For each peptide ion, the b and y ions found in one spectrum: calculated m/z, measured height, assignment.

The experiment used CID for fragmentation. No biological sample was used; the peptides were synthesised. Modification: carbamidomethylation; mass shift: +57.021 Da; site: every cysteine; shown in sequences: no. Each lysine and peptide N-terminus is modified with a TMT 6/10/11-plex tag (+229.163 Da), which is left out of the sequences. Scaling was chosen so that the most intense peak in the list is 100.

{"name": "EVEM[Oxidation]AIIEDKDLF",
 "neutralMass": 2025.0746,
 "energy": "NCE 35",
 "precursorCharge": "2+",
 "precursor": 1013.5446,
 "peak_list": [[359.213, 19.3, "b1"], [458.281, 18.1, "b2"], [587.324, 33.7, "b3"], [734.359, 12.0, "b4"], [751.455, 100.0, "y4"], [784.908, 12.0, "y11++"], [805.396, 19.3, "b5"], [816.950, 16.9, "b10++"], [834.442, 2.4, "y12++"], [866.482, 34.9, "y5"], [874.463, 89.2, "b11++"], [918.480, 32.5, "b6"], [931.005, 78.3, "b12++"], [995.525, 34.9, "y6"], [1031.564, 16.9, "b7"], [1108.609, 42.2, "y7"], [1160.607, 16.9, "b8"], [1221.693, 21.7, "y8"], [1275.634, 51.8, "b9"], [1292.730, 18.1, "y9"], [1439.765, 12.0, "y10"], [1568.808, 12.0, "y11"], [1667.876, 10.8, "y12"]]}

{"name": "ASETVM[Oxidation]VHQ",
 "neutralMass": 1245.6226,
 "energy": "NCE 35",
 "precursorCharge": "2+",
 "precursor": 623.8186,
 "peak_list": [[265.623, 4.0, "y4++"], [284.135, 19.0, "y2"], [301.207, 2.0, "b1"], [365.681, 2.0, "y6++"], [383.204, 4.0, "y3"], [388.239, 2.0, "b2"], [473.719, 2.0, "y8++"], [517.282, 5.0, "b3"], [530.239, 6.0, "y4"], [550.784, 100.0, "b8++"], [618.330, 2.0, "b4"], [717.398, 17.0, "b5"], [730.355, 4.0, "y6"], [859.398, 1.0, "y7"], [864.433, 26.0, "b6"], [946.430, 3.0, "y8"], [963.502, 42.0, "b7"], [1100.561, 6.0, "b8"]]}

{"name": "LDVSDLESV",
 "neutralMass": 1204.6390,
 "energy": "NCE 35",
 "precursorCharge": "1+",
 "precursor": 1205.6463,
 "peak_list": [[458.281, 24.0, "b2"], [557.350, 12.0, "b3"], [644.382, 9.0, "b4"], [759.409, 100.0, "b5"], [872.493, 35.0, "b6"], [1001.535, 82.0, "b7"], [1088.567, 40.0, "b8"]]}

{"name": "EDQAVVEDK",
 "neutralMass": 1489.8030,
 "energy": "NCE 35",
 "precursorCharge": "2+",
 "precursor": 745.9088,
 "peak_list": [[359.213, 23.0, "b1"], [360.210, 2.0, "y4++"], [376.276, 100.0, "y1"], [445.263, 2.0, "y6++"], [474.240, 98.0, "b2"], [491.303, 28.0, "y2"], [602.298, 31.0, "b3"], [620.345, 27.0, "y3"], [673.335, 47.0, "b4"], [719.414, 59.0, "y4"], [772.404, 45.0, "b5"], [818.482, 25.0, "y5"], [871.472, 29.0, "b6"], [889.519, 21.0, "y6"], [1000.515, 56.0, "b7"], [1017.578, 60.0, "y7"], [1115.542, 92.0, "b8"], [1132.605, 18.0, "y8"]]}

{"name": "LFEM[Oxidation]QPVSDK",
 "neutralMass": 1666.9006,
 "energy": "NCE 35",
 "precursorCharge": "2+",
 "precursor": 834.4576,
 "peak_list": [[343.254, 16.7, "b1"], [376.276, 100.0, "y1"], [490.323, 16.7, "b2"], [578.335, 33.3, "y3"], [619.365, 50.0, "b3"], [774.456, 83.3, "y5"], [894.459, 33.3, "b5"], [1049.550, 16.7, "y7"], [1292.639, 66.7, "b9"], [1325.661, 16.7, "y9"]]}

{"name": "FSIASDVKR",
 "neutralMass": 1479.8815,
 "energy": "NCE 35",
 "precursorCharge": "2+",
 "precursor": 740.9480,
 "peak_list": [[377.239, 17.0, "b1"], [452.774, 1.0, "y6++"], [464.271, 20.0, "b2"], [509.316, 1.0, "y7++"], [532.377, 3.0, "y2"], [552.832, 3.0, "y8++"], [577.355, 18.0, "b3"], [631.445, 91.0, "y3"], [648.392, 18.0, "b4"], [653.892, 18.0, "b8++"], [746.472, 4.0, "y4"], [833.504, 15.0, "y5"], [850.451, 100.0, "b6"], [904.541, 25.0, "y6"], [949.519, 5.0, "b7"], [1017.625, 11.0, "y7"], [1104.657, 29.0, "y8"], [1306.777, 18.0, "b8"]]}

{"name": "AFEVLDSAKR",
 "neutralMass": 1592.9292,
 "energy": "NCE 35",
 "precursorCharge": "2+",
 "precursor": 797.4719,
 "peak_list": [[301.207, 8.0, "b1"], [448.276, 6.0, "b2"], [509.316, 4.0, "y7++"], [532.377, 3.0, "y2"], [577.318, 22.0, "b3"], [603.414, 3.0, "y3"], [647.372, 3.0, "y9++"], [676.387, 14.0, "b4"], [690.446, 100.0, "y4"], [710.416, 13.0, "b9++"], [805.473, 6.0, "y5"], [904.498, 88.0, "b6"], [918.557, 8.0, "y6"], [991.530, 2.0, "b7"], [1017.625, 13.0, "y7"], [1062.567, 1.0, "b8"], [1146.668, 6.0, "y8"], [1293.736, 10.0, "y9"], [1419.825, 12.0, "b9"]]}

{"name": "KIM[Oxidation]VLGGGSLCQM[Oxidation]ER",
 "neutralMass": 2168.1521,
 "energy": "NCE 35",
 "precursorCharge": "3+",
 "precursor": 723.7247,
 "peak_list": [[424.277, 25.0, "b3++"], [473.812, 50.0, "b4++"], [498.716, 75.0, "y8++"], [527.226, 25.0, "y9++"], [530.354, 100.0, "b5++"], [998.028, 25.0, "b14++"], [1110.467, 50.0, "y10"]]}

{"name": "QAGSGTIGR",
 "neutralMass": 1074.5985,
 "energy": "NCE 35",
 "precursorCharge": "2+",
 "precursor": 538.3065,
 "peak_list": [[175.119, 24.6, "y1"], [223.640, 1.8, "y4++"], [232.140, 7.0, "y2"], [252.150, 1.8, "y5++"], [345.224, 12.3, "y3"], [358.229, 56.2, "b1"], [359.696, 10.5, "y8++"], [429.266, 31.6, "b2"], [446.272, 7.0, "y4"], [486.287, 22.8, "b3"], [503.294, 21.1, "y5"], [573.319, 14.0, "b4"], [590.326, 10.5, "y6"], [630.341, 17.5, "b5"], [647.347, 40.4, "y7"], [718.384, 100.0, "y8"], [731.389, 54.4, "b6"], [844.473, 42.1, "b7"], [901.494, 47.4, "b8"]]}